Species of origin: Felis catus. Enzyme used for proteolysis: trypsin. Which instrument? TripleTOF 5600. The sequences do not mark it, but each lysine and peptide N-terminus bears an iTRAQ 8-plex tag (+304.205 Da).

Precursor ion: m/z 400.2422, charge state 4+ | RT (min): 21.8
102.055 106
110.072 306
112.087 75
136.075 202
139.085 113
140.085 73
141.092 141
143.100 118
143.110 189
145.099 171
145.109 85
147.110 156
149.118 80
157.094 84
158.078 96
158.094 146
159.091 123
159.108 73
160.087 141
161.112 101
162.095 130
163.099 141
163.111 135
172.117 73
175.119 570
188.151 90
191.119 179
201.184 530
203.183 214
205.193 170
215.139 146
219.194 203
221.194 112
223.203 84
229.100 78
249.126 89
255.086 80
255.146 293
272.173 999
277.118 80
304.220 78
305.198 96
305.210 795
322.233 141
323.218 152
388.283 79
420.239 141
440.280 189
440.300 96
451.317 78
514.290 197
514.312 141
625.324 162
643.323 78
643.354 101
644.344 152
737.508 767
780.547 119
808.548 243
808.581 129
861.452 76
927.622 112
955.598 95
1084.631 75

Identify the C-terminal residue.
Arginine [R].

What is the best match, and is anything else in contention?
KAFEIEPR
Match probability: 0.99

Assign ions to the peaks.
immonium E 102.055; immonium R-NH3 112.087; y1-NH3 158.094; y1 175.119; y2-NH3 255.146; y2 272.173; y4 514.290; y5-H2O 625.324; y5 643.354; b1 737.508; a2 780.547; b2 808.548; y7 861.452; a3 927.622

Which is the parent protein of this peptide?
PDZ domain-containing protein (GIPC2, A0ABI7XIZ9), residues 200 to 207.

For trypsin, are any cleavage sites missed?
missed=1; after K1.

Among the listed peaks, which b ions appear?
b1 and b2.